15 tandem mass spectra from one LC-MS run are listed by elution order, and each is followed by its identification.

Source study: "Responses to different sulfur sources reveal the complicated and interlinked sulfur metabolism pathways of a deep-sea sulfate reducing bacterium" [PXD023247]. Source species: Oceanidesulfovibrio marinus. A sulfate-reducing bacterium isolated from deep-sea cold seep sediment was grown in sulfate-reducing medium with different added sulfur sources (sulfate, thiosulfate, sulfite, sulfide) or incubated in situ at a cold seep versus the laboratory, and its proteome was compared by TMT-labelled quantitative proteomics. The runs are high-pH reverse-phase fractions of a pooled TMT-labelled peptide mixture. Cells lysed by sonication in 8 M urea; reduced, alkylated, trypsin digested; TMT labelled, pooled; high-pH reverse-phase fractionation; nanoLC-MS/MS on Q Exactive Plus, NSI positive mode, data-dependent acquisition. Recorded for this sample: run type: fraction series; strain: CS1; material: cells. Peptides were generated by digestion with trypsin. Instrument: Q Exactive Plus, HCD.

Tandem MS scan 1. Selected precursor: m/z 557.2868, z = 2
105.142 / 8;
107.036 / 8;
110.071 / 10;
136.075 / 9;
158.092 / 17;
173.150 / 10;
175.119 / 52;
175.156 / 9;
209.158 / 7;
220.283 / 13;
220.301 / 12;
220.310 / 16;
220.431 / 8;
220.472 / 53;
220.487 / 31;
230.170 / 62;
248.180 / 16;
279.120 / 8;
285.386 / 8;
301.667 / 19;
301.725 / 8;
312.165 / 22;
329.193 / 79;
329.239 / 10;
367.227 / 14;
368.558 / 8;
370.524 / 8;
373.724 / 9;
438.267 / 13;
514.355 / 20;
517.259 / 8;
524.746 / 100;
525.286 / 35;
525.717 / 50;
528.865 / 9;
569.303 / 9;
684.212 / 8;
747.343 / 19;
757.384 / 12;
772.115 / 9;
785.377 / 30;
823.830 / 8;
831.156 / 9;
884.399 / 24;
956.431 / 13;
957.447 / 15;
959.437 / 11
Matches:
1. (+229.16)-HAMSEPGR - 95%
Formula: C43[13C]4H77N14[15N]O14S
Monoisotopic mass: 1112.5600 Da
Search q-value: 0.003
Organism: Oceanidesulfovibrio marinus
Peak labels: 329.193 y3; 230.170 tag ion; 175.119 y1; 785.377 b5; 312.165 y3-NH3; 747.343 y7; 158.092 y1-NH3; 367.227 b1; 438.267 b2; 757.384 a5; 110.071 H immonium; 569.303 b3

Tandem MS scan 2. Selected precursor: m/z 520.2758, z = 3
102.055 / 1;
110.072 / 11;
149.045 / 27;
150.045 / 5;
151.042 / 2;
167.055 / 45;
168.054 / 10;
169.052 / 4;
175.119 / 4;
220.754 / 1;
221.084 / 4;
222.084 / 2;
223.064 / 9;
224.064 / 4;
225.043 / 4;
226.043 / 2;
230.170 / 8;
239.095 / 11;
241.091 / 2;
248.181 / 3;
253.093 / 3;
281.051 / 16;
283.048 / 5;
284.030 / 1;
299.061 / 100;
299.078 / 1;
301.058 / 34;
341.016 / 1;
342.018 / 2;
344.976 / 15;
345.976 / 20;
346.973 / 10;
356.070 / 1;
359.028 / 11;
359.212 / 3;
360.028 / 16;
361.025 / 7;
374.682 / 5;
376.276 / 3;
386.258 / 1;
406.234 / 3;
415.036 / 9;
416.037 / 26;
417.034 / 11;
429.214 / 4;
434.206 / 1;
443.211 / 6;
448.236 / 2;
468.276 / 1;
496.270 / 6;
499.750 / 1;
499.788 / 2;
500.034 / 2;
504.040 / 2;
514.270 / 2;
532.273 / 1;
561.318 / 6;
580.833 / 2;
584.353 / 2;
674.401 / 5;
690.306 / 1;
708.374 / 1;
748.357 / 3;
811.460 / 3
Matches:
1. (+229.16)-EHHDHLIC(+57.02)IR - 90%
Formula: C64[13C]4H108N21[15N]O18S
Monoisotopic mass: 1557.8037 Da
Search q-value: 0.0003
Organism: Oceanidesulfovibrio marinus
Peak labels: 110.072 H immonium; 230.170 tag ion; 561.318 y4; 496.270 b2; 443.211 b5^2; 374.682 b4^2; 674.401 y5; 175.119 y1; 406.234 y6^2; 811.460 y6; 748.357 b4; 359.212 b1; 514.270 p-H2O^3; 448.236 y3; 434.206 b5-H2O^2; 102.055 E immonium; 468.276 a2; 499.750 b6^2; 532.273 y8^2

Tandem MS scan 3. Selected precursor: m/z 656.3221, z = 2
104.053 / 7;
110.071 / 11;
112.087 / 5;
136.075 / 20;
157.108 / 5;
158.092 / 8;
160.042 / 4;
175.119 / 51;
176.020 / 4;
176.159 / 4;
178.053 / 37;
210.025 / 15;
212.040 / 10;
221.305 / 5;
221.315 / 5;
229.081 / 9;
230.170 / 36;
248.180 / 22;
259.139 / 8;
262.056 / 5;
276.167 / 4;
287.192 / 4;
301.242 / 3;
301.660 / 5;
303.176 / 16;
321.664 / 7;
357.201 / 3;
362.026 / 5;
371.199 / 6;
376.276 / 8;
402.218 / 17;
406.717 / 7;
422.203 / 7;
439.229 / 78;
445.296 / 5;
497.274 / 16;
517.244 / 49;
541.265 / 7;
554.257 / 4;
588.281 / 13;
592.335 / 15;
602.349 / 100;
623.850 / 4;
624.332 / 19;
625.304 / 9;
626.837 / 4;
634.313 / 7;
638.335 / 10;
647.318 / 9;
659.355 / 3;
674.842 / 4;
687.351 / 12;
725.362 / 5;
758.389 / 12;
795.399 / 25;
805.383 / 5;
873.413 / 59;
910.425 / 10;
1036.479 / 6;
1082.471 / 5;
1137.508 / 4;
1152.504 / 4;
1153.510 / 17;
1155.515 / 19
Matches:
1. (+229.16)-GDDAVADYTR - 99%
Formula: C52[13C]4H87N14[15N]O21
Monoisotopic mass: 1310.6305 Da
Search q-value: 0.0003
Organism: Oceanidesulfovibrio marinus
Peak labels: 439.229 y3; 873.413 b7; 175.119 y1; 517.244 b3; 230.170 tag ion; 795.399 y7; 136.075 Y immonium; 402.218 b2; 588.281 b4; 687.351 b5; 758.389 b6; 910.425 y8; 647.318 p-H2O^2; 259.139 y2-NH3; 158.092 y1-NH3; 422.203 y3-NH3; 1036.479 b8; 112.087 R-NH3 immonium; 157.108 y1-H2O; 276.167 y2; 554.257 y4; 287.192 b1; 659.355 a5

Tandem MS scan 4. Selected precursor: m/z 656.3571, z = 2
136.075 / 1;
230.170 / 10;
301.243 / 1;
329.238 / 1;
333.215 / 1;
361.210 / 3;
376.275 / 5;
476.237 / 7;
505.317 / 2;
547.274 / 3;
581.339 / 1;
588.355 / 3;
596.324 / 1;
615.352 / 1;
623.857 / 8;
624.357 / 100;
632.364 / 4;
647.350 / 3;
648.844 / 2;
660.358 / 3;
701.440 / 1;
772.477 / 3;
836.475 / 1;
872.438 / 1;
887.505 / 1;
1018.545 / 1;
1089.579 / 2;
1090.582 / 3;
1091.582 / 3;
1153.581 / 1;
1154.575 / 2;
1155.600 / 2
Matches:
1. (+229.16)-MDAIM(+15.99)EK(+229.16) - 99%
Formula: C50[13C]8H100N10[15N]2O17S2
Monoisotopic mass: 1310.6980 Da
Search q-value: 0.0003
Organism: Oceanidesulfovibrio marinus
Peak labels: 624.357 p-CH4SO^2; 230.170 tag ion; 476.237 b2; 376.275 y1; 632.364 a4; 772.477 y5-CH4SO; 361.210 b1; 588.355 y3-CH4SO; 660.358 b4; 647.350 p-H2O^2; 547.274 b3; 505.317 y2; 333.215 a1; 887.505 y6-CH4SO; 836.475 y5; 701.440 y4-CH4SO; 872.438 b6-CH4SO

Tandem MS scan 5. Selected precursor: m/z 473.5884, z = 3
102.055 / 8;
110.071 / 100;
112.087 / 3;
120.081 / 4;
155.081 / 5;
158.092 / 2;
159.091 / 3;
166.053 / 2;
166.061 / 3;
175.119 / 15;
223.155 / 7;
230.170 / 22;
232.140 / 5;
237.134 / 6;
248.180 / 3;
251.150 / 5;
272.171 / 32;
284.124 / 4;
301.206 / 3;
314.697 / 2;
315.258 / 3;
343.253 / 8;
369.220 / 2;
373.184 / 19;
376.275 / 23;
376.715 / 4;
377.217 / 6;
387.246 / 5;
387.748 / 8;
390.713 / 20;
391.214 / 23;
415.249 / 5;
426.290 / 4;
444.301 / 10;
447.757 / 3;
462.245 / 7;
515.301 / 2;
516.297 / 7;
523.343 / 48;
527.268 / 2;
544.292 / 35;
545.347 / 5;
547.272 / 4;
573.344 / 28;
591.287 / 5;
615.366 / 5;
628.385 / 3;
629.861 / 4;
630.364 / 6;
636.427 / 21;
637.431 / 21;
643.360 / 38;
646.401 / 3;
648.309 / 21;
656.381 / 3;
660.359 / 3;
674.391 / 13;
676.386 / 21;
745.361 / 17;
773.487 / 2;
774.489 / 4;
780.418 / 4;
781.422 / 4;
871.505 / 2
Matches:
1. (+229.16)-LTETPGETWR - 99%
Formula: C60[13C]4H100N15[15N]O20
Monoisotopic mass: 1417.7404 Da
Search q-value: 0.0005
Organism: Oceanidesulfovibrio marinus
Peak labels: 573.344 b3; 230.170 tag ion; 648.309 y5; 373.184 y6^2; 745.361 y6; 175.119 y1; 674.391 b4; 444.301 b2; 102.055 E immonium; 343.253 b1; 462.245 y3; 545.347 a3; 591.287 y4; 284.124 internal-PGE; 426.290 b2-H2O; 159.091 W immonium; 112.087 R-NH3 immonium; 315.258 a1; 656.381 b4-H2O; 158.092 y1-NH3
Probable co-eluting peptide: (+229.16)-ANEVHIFK(+229.16) (3+, m/z 472.62): 376.275 y1; 415.249 b2; 523.343 y2; 544.292 b3; 636.427 y3; 643.360 b4; 773.487 y4; 780.418 b5

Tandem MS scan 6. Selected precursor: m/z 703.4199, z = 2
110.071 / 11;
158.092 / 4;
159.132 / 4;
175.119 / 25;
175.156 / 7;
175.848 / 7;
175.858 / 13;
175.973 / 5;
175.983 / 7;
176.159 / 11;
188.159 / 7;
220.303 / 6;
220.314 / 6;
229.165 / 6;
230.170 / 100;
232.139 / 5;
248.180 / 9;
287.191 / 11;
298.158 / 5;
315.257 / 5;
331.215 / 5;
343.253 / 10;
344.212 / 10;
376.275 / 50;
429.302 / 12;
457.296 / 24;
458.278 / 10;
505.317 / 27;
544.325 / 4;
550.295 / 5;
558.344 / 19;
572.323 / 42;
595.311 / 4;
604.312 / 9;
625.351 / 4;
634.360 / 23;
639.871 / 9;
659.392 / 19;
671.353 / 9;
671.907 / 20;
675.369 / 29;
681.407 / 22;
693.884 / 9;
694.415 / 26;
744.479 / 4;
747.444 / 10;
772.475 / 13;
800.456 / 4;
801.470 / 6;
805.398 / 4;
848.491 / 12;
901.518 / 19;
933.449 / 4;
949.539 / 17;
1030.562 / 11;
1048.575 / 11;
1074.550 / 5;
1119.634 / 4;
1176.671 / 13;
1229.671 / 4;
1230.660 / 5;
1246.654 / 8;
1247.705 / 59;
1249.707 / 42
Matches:
1. (+229.16)-GGLTTIEEK(+229.16) - 99%
Formula: C56[13C]8H110N12[15N]2O20
Monoisotopic mass: 1404.8230 Da
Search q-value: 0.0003
Peak labels: 230.170 tag ion; 376.275 y1; 505.317 y2; 694.415 p-H2O^2; 457.296 b3; 634.360 y3; 901.518 b7; 659.392 b5; 558.344 b4; 949.539 y6; 772.475 b6; 429.302 a3; 848.491 y5; 1030.562 b8; 287.191 b1; 747.444 y4; 344.212 b2; 1119.634 y8; 744.479 a6

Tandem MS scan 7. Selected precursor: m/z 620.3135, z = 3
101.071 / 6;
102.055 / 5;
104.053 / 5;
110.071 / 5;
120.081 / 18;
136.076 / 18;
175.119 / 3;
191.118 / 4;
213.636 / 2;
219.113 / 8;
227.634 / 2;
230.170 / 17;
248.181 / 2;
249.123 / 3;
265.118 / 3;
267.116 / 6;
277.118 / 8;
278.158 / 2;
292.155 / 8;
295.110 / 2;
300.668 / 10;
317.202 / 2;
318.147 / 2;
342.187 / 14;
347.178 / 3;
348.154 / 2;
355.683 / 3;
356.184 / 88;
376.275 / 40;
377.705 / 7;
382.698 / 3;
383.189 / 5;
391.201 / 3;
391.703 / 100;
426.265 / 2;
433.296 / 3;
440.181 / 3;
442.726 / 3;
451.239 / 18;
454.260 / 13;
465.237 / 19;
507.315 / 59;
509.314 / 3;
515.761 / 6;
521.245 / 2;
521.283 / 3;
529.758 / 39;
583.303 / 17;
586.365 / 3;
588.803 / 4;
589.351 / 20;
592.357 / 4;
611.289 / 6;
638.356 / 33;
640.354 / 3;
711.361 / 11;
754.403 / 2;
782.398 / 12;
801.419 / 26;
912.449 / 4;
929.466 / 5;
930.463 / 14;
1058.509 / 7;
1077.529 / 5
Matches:
1. (+229.16)-SHEQAFEYMMK(+229.16) - 99%
Formula: C77[13C]8H129N17[15N]2O23S2
Monoisotopic mass: 1857.9159 Da
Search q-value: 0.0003
Organism: Oceanidesulfovibrio marinus
Peak labels: 391.703 b5^2; 356.184 b4^2; 507.315 y2; 376.275 y1; 529.758 b7^2; 638.356 y3; 801.419 y4; 465.237 b6^2; 136.076 Y immonium; 120.081 F immonium; 230.170 tag ion; 583.303 b3; 930.463 y5; 454.260 b2; 782.398 b5; 711.361 b4; 292.155 b3^2; 277.118 internal-FE; 219.113 internal-AF; 1058.509 b7; 101.071 Q immonium; 611.289 b8^2; 267.116 internal-YM-CO; 110.071 H immonium; 1077.529 y6; 104.053 M immonium; 383.189 b5-NH3^2; 102.055 E immonium; 929.466 b6; 912.449 b6-NH3; 191.118 internal-AF-CO; 382.698 b5-H2O^2; 440.181 internal-FEY; 347.178 b4-H2O^2; 249.123 internal-FE-CO; 521.245 b7-NH3^2; 227.634 b2^2; 295.110 internal-YM; 348.154 internal-AFE; 754.403 a5; 317.202 b1; 426.265 a2

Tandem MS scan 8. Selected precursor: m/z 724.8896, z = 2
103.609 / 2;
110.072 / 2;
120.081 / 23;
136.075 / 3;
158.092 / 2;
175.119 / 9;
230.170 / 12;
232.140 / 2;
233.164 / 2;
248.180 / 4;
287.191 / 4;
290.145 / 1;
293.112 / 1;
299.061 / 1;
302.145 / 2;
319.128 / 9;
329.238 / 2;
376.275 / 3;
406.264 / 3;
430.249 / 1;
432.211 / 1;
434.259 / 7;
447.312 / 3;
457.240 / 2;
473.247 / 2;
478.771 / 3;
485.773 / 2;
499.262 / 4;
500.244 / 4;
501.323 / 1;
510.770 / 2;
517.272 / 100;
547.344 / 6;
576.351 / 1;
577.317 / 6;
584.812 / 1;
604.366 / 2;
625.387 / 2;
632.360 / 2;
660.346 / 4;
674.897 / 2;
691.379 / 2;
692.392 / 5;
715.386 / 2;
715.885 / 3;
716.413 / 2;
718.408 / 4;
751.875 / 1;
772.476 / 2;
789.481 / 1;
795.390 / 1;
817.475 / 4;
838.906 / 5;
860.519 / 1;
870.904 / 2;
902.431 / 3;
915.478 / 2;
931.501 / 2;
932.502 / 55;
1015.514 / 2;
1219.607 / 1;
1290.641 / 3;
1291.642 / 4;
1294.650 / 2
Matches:
1. (+229.16)-GFLGNVDPTSGR - 99%
Formula: C60[13C]4H102N17[15N]O20
Monoisotopic mass: 1447.7622 Da
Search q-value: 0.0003
Organism: Oceanidesulfovibrio marinus
Peak labels: 517.272 y5; 932.502 b7; 120.081 F immonium; 230.170 tag ion; 175.119 y1; 434.259 b2; 547.344 b3; 718.408 b5; 817.475 b6; 287.191 b1; 500.244 y5-NH3; 499.262 y5-H2O; 715.885 p-H2O^2; 902.431 y9; 406.264 a2; 158.092 y1-NH3; 302.145 y3-NH3; 604.366 b4; 1015.514 y10; 232.140 y2; 915.478 b7-NH3; 789.481 a6

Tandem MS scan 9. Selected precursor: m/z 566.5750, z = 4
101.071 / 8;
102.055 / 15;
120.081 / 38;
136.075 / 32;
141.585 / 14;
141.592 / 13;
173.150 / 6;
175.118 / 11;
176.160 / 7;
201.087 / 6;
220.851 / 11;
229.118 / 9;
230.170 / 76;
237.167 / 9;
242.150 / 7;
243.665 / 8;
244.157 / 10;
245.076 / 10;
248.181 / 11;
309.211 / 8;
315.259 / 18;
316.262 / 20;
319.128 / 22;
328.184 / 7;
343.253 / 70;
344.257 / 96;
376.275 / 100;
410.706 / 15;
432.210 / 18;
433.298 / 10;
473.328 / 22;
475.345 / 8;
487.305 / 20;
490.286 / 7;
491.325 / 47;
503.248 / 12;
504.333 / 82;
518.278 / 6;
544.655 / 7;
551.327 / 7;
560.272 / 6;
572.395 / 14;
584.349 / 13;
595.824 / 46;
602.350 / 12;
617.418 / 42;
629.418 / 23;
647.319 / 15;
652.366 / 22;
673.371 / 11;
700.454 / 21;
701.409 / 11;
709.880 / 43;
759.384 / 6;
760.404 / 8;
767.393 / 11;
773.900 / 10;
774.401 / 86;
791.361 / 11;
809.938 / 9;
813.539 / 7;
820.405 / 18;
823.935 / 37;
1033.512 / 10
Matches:
1. (+229.16)-NSSEADK(+229.16)LDEVLQK(+229.16) - 99%
Formula: C89[13C]12H170N21[15N]3O33
Monoisotopic mass: 2262.2676 Da
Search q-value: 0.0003
Organism: Oceanidesulfovibrio marinus
Peak labels: 376.275 y1; 774.401 b10^2; 504.333 y2; 230.170 tag ion; 595.824 b7^2; 709.880 b9^2; 617.418 y3; 823.935 b11^2; 652.366 b8^2; 487.305 y2-NH3; 647.319 b4; 102.055 E immonium; 673.371 internal-EADK(+229.16); 244.157 y2-NH3^2; 309.211 y3^2; 101.071 Q immonium; 490.286 a3; 518.278 b3

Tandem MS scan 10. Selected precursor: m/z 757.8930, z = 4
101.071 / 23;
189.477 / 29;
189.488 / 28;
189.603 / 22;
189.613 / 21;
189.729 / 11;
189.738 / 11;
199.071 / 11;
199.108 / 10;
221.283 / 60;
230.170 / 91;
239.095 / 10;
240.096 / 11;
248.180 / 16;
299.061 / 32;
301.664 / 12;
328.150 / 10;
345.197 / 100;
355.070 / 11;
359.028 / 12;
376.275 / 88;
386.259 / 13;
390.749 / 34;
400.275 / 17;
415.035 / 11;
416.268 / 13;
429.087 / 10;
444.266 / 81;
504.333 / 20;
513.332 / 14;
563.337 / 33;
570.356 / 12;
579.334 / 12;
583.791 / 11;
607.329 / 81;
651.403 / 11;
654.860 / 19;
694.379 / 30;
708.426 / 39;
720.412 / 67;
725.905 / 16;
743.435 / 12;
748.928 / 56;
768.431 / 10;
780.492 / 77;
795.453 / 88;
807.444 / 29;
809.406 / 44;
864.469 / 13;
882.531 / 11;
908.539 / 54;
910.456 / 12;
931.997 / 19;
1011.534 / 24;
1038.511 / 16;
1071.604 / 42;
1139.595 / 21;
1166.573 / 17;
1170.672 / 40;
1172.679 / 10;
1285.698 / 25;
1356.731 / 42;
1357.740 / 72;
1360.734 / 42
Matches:
1. (+229.16)-GLYMDTQQPTEVQANDDIPLGHK(+229.16) - 99%
Formula: C126[13C]8H212N32[15N]2O43S
Monoisotopic mass: 3027.5377 Da
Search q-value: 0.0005
Organism: Oceanidesulfovibrio marinus
Peak labels: 230.170 tag ion; 376.275 y1; 780.492 y5; 809.406 b5; 390.749 y5^2; 563.337 b3; 694.379 b4; 101.071 Q immonium; 931.997 y15^2; 654.860 y10^2; 400.275 b2; 1166.573 b8; 1038.511 b7; 513.332 y2; 570.356 y3; 910.456 b6; 768.431 y12^2; 328.150 internal-PTE
Probable co-eluting peptide: (+229.16)-DVYLSGFQK(+229.16) (2+, m/z 757.94): 444.266 b2; 504.333 y2; 607.329 b3; 651.403 y3; 708.426 y4; 720.412 b4; 795.453 y5; 807.444 b5; 864.469 b6; 908.539 y6; 1011.534 b7; 1071.604 y7; 1139.595 b8; 1170.672 y8

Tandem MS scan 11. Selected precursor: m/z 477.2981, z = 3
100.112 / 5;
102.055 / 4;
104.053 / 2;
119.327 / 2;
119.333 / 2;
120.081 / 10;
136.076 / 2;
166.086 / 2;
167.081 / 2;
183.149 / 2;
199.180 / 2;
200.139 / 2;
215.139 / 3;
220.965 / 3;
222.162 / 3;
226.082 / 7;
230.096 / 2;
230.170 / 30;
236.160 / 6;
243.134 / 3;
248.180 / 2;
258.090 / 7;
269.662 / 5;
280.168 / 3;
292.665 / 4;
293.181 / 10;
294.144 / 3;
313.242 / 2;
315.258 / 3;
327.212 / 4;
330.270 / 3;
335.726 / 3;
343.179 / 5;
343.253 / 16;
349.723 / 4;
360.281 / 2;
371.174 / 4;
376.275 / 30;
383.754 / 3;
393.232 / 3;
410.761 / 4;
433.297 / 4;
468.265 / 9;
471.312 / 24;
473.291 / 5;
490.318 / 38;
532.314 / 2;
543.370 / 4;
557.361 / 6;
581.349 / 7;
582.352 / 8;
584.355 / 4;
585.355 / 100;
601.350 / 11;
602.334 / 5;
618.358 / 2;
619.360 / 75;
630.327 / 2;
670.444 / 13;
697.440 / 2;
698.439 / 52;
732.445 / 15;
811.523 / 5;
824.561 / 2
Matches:
1. (+229.16)-IQNLIENK(+229.16) - 99%
Formula: C58[13C]8H114N14[15N]2O18
Monoisotopic mass: 1428.8706 Da
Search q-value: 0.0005
Organism: Oceanidesulfovibrio marinus
Peak labels: 585.355 b3; 619.360 y3; 698.439 b4; 490.318 y2; 230.170 tag ion; 376.275 y1; 471.312 b2; 343.253 b1; 732.445 y4; 670.444 a4; 601.350 y3-H2O; 557.361 a3; 473.291 y2-NH3; 602.334 y3-NH3; 811.523 b5; 102.055 E immonium; 315.258 a1; 215.139 internal-IE-CO; 243.134 internal-IE

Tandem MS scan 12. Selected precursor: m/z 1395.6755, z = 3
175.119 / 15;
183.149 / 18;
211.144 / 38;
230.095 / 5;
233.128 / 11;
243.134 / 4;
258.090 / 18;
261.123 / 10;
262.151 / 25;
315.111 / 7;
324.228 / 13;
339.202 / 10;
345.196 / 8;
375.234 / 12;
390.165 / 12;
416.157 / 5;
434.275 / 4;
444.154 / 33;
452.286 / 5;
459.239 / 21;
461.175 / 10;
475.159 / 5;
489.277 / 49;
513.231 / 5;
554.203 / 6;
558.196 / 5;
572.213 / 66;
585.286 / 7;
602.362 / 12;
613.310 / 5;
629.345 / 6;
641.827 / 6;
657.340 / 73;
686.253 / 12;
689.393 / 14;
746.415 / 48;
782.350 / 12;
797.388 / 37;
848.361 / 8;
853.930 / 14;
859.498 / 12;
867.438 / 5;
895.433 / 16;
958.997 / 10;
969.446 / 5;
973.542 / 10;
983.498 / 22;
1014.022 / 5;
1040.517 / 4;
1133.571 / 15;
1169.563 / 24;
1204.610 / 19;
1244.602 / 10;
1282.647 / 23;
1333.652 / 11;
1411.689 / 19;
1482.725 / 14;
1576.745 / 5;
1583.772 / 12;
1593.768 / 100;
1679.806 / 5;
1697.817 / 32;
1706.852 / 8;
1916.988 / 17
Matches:
1. (+229.16)-DNPTPTQGEIEATNPC(+57.02)GEQPLLPYEAC(+57.02)NLGSINLSR - 99%
Formula: C174[13C]4H283N48[15N]O63S2
Monoisotopic mass: 4183.9993 Da
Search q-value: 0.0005
Peak labels: 1593.768 y14; 657.340 b4; 572.213 internal-PC(+57.02)GEQ; 489.277 y4; 746.415 y7; 211.144 internal-PL; 797.388 y14^2; 444.154 internal-PC(+57.02)GE; 1697.817 b14; 262.151 y2; 1169.563 b9; 1282.647 b10; 983.498 b7; 459.239 b2; 1204.610 y11; 1411.689 b11; 183.149 internal-PL-CO; 258.090 internal-PC(+57.02); 1916.988 y17; 175.119 y1; 1133.571 y10; 689.393 y6; 853.930 y15^2; 1482.725 b12; 324.228 internal-PLL; 390.165 internal-PYE; 1583.772 b13; 375.234 y3; 859.498 y8; 602.362 y5; 233.128 internal-PY-CO; 1333.652 y12; 973.542 y9; 1244.602 y22^2; 261.123 internal-PY; 958.997 y17^2; 339.202 internal-QPL; 1706.852 y15; 345.196 b1; 315.111 internal-PC(+57.02)G; 629.345 a4; 230.095 internal-PC(+57.02)-CO; 1576.745 y14-NH3; 475.159 internal-C(+57.02)GEQ; 1014.022 y18-H2O^2; 1679.806 b14-H2O; 513.231 internal-PTQGE; 452.286 internal-QPLL; 1040.517 b8; 243.134 internal-EI

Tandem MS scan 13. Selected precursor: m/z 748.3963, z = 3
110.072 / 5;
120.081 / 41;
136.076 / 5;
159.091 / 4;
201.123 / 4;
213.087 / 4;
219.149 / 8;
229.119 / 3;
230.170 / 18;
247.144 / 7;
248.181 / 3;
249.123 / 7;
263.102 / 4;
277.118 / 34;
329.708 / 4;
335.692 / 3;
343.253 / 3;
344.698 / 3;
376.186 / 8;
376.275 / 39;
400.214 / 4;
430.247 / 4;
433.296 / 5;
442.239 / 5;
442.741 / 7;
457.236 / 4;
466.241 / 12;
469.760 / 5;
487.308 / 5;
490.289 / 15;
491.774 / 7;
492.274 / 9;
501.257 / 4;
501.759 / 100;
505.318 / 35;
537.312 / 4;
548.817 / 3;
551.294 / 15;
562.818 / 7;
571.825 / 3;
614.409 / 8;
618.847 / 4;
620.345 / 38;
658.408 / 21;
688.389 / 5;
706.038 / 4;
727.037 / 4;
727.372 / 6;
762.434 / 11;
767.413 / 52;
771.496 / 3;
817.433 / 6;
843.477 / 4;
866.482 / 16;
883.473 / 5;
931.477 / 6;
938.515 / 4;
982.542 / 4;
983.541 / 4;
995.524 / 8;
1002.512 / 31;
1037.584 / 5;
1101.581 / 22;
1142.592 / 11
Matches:
1. (+229.16)-IM(+15.99)PTENAVFEVFDEK(+229.16) - 99%
Formula: C96[13C]8H161N19[15N]2O31S
Monoisotopic mass: 2242.1597 Da
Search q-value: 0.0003
Peak labels: 767.413 y4; 120.081 F immonium; 376.275 y1; 620.345 y3; 505.318 y2; 277.118 internal-FE; 1002.512 b7; 1101.581 b8; 230.170 tag ion; 866.482 y5; 490.289 b2; 1142.592 y7; 995.524 y6; 219.149 internal-VF-CO; 376.186 internal-VFE; 249.123 internal-FE-CO; 247.144 internal-VF; 931.477 b6; 817.433 b5; 1037.584 b8-CH4SO; 487.308 y2-H2O; 688.389 b4; 938.515 b7-CH4SO; 263.102 internal-FD; 201.123 internal-EV-CO; 343.253 b1; 229.119 internal-EV

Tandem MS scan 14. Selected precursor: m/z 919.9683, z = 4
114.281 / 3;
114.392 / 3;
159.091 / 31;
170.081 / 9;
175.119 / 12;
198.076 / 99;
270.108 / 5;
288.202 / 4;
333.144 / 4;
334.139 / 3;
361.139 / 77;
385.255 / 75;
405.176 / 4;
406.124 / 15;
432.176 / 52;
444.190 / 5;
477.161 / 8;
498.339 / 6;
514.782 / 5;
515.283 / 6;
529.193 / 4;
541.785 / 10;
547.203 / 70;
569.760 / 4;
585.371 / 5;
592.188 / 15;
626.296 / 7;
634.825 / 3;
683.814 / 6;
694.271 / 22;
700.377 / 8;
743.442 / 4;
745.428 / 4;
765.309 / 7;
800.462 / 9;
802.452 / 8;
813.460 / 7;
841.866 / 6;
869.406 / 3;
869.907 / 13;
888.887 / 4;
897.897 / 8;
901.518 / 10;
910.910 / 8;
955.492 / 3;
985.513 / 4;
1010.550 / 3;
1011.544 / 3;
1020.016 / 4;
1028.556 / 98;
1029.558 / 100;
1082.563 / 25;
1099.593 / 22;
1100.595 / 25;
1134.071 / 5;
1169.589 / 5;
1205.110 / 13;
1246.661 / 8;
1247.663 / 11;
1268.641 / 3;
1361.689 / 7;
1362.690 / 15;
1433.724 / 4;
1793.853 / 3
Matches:
1. (+229.16)-LTVSDGVPAERPSDQQELDAAWPGDLPWELR - 90%
Formula: C160[13C]4H251N42[15N]O53
Monoisotopic mass: 3675.8372 Da
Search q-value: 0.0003
Organism: Oceanidesulfovibrio marinus
Peak labels: 159.091 W immonium; 1082.563 y9; 1205.110 b21^2; 175.119 y1; 541.785 y9^2; 901.518 b7; 802.452 b6; 700.377 y5; 813.460 y6; 1134.071 b19^2; 1169.589 b20^2; 1020.016 b17^2; 745.428 b5; 288.202 y2; 985.513 y8; 1268.641 y10; 955.492 b16^2; 634.825 y10^2

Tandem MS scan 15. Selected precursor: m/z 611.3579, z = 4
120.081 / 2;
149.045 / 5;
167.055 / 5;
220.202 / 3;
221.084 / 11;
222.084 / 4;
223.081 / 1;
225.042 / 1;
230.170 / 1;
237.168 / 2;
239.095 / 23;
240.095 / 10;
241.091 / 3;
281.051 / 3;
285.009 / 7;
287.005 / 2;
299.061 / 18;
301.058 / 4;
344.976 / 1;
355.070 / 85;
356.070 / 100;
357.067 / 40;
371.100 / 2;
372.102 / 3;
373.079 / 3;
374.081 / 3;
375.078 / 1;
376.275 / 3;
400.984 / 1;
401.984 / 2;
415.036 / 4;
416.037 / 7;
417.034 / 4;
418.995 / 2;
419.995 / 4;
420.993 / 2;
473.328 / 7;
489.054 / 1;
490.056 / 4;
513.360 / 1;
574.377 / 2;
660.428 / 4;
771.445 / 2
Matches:
1. (+229.16)-LLGFPTANLQLENEVTPK(+229.16) - 90%
Formula: C106[13C]8H186N24[15N]2O32
Monoisotopic mass: 2441.3936 Da
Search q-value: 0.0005
Organism: Oceanidesulfovibrio marinus
Peak labels: 473.328 y2; 660.428 b4; 376.275 y1; 237.168 y2^2; 574.377 y3; 120.081 F immonium; 513.360 b3; 230.170 tag ion